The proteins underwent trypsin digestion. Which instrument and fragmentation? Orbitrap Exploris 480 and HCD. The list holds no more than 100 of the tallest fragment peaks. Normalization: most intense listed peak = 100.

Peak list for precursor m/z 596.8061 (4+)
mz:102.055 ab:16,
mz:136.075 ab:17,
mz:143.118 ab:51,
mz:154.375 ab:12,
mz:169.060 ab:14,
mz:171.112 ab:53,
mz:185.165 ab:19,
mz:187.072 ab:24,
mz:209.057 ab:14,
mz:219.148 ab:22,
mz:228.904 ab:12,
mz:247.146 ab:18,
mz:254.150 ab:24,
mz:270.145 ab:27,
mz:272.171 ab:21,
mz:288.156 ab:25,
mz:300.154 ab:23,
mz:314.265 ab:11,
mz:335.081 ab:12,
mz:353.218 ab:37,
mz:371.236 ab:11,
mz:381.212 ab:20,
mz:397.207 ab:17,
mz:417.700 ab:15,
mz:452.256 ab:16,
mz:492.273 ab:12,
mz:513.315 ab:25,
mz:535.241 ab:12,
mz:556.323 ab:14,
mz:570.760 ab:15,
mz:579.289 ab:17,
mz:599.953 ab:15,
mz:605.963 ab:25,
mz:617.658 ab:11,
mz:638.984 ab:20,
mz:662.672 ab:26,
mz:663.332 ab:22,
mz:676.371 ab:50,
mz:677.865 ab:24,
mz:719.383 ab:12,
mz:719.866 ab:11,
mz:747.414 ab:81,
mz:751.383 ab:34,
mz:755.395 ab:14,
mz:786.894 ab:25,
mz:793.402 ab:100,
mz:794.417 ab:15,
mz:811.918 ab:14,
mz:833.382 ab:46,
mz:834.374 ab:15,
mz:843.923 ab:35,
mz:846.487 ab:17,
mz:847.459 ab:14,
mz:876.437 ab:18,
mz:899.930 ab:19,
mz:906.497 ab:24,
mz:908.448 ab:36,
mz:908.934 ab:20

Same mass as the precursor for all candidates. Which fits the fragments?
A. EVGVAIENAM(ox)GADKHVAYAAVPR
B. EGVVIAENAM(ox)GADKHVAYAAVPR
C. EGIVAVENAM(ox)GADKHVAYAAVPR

C, which is EGIVAVENAM(ox)GADKHVAYAAVPR.

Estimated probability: 99%
Identified fragments:
a_1 102.055
Y immonium 136.075
internal GI-CO 143.118
b_2-H2O 169.060
internal GI 171.112
b_2 187.072
y_2 272.171
b_3 300.154
y_3 371.236
b_4-H2O 381.212
b_5-H2O 452.256
y_9 2+ 492.273
y_5 513.315
y_10 2+ 556.323
y_17 3+ 605.963
y_18 3+ 638.984
y_19 3+ 662.672
y_6 676.371
y_13 2+ 677.865
y_14-CH4SO 2+ 719.383
y_7 747.414
y_14 2+ 751.383
y_15 2+ 786.894
b_8-H2O 794.417
y_16-CH4SO 2+ 811.918
y_16 2+ 843.923
y_8 846.487
y_17-NH3 2+ 899.930
y_17 2+ 908.448